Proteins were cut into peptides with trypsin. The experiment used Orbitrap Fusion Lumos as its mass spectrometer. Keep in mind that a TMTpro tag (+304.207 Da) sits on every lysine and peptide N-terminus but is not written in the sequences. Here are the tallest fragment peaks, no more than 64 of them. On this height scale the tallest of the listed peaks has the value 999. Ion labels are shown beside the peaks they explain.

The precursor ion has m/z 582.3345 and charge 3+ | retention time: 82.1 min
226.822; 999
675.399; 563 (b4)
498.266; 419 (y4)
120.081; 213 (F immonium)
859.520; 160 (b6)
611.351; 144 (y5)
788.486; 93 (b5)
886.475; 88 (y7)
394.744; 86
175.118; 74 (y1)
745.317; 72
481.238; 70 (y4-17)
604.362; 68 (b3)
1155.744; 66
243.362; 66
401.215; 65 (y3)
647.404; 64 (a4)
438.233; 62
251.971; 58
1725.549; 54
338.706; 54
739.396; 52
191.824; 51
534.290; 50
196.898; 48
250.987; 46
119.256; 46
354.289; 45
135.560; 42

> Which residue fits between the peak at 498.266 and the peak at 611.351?
For a gap of 113.085, the match is leucine or isoleucine (L/I), with residue mass 113.084.

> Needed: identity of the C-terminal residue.
That is arginine (R).

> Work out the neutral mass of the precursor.
With 1.00728 as the proton mass, (m/z − 1.00728) × 3 = 1743.982 Da.

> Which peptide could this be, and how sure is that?
ELGAIAFQLPPER (0.99)

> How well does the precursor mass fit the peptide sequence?
Calc. m/z 582.3354, error -1.6 ppm.